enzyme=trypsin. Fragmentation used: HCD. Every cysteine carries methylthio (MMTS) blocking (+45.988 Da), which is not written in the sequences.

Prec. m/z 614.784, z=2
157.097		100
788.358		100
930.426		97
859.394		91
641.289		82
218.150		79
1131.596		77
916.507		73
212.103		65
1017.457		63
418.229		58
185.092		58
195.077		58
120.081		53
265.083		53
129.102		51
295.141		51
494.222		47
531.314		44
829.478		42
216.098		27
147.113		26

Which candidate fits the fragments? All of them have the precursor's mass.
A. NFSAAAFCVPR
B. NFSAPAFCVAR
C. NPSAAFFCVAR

C, peptide NPSAAFFCVAR. How many b and y ions match? 0 for A, 2 for B and 7 for C.

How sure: 99%
Peak assignments: y(4) (494.222) | y(5) (641.289) | y(6) (788.358) | y(7) (859.394) | y(8) (930.426) | y(9) (1017.457) | b(2) (212.103) | b(2)-NH3 (195.077) | int PS-CO (157.097) | int PS (185.092) | int FF (295.141) | immonium F (120.081)